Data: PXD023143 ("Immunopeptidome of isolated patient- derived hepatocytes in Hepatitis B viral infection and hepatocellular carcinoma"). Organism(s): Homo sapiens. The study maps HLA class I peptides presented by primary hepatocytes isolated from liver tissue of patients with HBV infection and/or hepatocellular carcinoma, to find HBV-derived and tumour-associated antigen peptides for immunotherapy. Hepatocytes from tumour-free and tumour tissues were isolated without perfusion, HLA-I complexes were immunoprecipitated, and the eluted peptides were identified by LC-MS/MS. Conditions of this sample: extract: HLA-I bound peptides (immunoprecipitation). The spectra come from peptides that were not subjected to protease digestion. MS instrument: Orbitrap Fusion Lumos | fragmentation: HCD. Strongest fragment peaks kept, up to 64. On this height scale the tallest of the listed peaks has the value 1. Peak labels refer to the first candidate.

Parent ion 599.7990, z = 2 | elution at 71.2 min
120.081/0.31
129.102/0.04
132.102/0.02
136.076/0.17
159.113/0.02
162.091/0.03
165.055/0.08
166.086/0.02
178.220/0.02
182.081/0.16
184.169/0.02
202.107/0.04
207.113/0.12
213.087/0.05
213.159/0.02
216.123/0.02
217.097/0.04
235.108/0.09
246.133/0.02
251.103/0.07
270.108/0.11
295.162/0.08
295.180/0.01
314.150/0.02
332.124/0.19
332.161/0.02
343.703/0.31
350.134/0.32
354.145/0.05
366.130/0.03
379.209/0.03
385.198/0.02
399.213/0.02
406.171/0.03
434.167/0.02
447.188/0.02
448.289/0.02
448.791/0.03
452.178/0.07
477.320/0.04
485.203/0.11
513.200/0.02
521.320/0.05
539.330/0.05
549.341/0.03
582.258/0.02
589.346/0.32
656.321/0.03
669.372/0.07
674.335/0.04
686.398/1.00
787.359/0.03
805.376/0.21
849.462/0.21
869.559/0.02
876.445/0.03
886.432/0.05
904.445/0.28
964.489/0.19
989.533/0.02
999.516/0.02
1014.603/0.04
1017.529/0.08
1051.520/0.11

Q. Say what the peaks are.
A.
166.086  y1
379.209  y3
589.346  y5
295.180  y5^2
686.398  y6
343.703  y6^2
849.462  y7
964.489  y8
1051.520  y9
235.108  b2
350.134  b3
513.200  b4
669.372  y6-17
217.097  b2-18
332.124  b3-18
207.113  a2
485.203  a4
366.130  internal-SDY
521.320  internal-PPLGR
120.081  imm F
136.076  imm Y

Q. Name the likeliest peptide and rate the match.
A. FSDYPPLGRF (confidence 99%)

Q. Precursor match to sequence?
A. By calculation the m/z is 599.7982, which means an error of +1.3 ppm.

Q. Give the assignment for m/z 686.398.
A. That peak, m/z 686.398, is y6: the last 6 residues (PPLGRF), charge 1+.